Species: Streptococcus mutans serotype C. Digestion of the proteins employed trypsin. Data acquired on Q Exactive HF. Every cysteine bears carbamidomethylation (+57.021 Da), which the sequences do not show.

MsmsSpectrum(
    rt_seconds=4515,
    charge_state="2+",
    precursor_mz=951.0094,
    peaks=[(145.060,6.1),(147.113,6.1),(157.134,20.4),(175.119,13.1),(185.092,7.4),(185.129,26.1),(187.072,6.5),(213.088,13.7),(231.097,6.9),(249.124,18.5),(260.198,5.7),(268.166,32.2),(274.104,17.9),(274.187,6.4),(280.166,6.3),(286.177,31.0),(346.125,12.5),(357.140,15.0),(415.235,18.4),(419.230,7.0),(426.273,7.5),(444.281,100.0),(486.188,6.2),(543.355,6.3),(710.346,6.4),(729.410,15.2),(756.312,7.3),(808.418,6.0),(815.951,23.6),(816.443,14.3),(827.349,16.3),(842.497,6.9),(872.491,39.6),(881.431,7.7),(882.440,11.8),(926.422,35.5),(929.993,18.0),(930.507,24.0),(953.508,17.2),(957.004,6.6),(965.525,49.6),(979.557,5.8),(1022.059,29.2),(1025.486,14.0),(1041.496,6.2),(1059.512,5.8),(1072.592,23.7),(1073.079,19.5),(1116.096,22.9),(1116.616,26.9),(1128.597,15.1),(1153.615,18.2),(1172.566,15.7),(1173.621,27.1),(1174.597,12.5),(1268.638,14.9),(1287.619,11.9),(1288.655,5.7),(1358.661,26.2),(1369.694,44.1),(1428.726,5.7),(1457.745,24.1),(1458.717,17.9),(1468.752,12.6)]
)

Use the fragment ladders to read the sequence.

With a charge of 2+, the precursor at m/z 951.0094 amounts to 1900.004 Da as a neutral molecule.

Beginning at water plus a proton (19.018), read the y ions from the C-terminus:
y1 147.113: +128.095 = K
y2 260.198: +113.085 = L/I
y4 444.281: +184.083 = a gap that fits P + S (order open)
y5 543.355: +99.074 = V
y7 729.410: +186.055 = a gap that fits A + D, or E + G (order open)
y8 842.497: +113.087 = L/I
y9 979.557: +137.060 = H
y11 1153.615: +174.058 = a gap consistent with S + S
y12 1268.638: +115.023 = D
y13 1369.694: +101.056 = T
y14 1468.752: +99.058 = V
Step from the final y ion to the whole peptide (MH+): 432.26 = a gap that this step does not resolve

The b series goes from the N-terminus, and its starting value is a proton (1.007):
b2 185.129: +184.122 = a gap that fits A + L/I (order open)
b3 286.177: +101.048 = T
b 1059.512: +773.335 = a gap that this step does not resolve
b 1287.619: +228.107 = a gap that fits D + L/I, or E + V, or M + P (order open)
b 1358.661: +71.042 = A
b 1457.745: +99.084 = V

The complement of y 1468.752 lies 147.09 from b 286.177: F
The complement of y 729.410 lies 115.01 from b 1287.619: D

The steps fix [184.122 Da]TFVTD[174.058 Da]HLDAV[184.083 Da]LK, where a mass stands for residues that they leave open. L is written for L/I.

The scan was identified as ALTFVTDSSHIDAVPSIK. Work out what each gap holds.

184.122 Da is AL, whose residues add up to 184.121.
174.058 Da is SS, whose residues add up to 174.064.
184.083 Da is PS, whose residues add up to 184.085.
Peptide mass: 1899.994 Da (calculated).

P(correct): 90%
Annotated peaks: y4 at 444.28 | y13 at 1369.69 | b3-18 at 268.17 | b3 at 286.18 | b13 at 1358.66 | b2 at 185.13 | b14 at 1457.75 | a2 at 157.13 | int TF at 249.12 | b4-18 at 415.24 | y11 at 1153.62 | y7 at 729.41 | y12 at 1268.64 | y14 at 1468.75 | b12 at 1287.62 | y4-18 at 426.27 | int PS at 185.09 | y8 at 842.50 | int DA at 187.07 | y5 at 543.36 | b10-18 at 1041.50 | y1 at 147.11 | y15(2+) at 808.42 | y9 at 979.56 | b10 at 1059.51 | y2 at 260.20